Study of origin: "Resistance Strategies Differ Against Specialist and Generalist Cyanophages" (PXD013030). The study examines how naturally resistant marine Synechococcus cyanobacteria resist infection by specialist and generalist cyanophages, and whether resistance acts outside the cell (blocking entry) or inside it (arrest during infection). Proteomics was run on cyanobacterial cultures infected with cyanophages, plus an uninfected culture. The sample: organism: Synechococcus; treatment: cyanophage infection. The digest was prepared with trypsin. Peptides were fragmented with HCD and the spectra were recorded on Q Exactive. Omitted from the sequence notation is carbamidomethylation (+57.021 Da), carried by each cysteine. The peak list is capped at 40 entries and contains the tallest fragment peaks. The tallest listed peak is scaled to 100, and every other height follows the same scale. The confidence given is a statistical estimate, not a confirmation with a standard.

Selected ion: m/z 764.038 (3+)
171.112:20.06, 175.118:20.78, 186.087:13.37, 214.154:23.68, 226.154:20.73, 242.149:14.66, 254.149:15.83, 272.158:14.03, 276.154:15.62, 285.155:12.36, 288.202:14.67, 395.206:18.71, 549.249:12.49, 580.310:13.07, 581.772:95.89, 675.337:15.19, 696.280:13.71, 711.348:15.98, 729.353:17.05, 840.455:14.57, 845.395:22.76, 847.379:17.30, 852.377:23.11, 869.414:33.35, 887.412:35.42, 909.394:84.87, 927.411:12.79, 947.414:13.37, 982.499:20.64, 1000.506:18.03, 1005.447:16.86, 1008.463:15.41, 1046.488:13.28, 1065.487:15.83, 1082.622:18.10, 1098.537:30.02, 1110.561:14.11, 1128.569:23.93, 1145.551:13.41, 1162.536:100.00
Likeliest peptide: LGTPSAAMTGIQPGVGGVM(ox)TGDEK [99%]
Modified residues: oxidation on M19
Chemical formula: C95H160N26O35S2
Bond coverage: 12 of 23
Assigned peaks:
* 276.154 = y2
* 549.249 = y5
* 696.280 = y6
* 852.377 = y8
* 909.394 = y9
* 1008.463 = y10
* 1065.487 = y11
* 1162.536 = y12
* 581.772 = y12++
* 171.112 = b2
* 272.158 = b3
* 729.353 = b8
* 1000.506 = b11
* 1128.569 = b12
* 845.395 = y9-CH4SO
* 1098.537 = y12-CH4SO
* 254.149 = b3-H2O
* 580.310 = b7-H2O
* 711.348 = b8-H2O
* 869.414 = b10-H2O
* 982.499 = b11-H2O
* 1110.561 = b12-H2O
* 1145.551 = precursor++
* 214.154 = IQ-CO internal
* 242.149 = IQ internal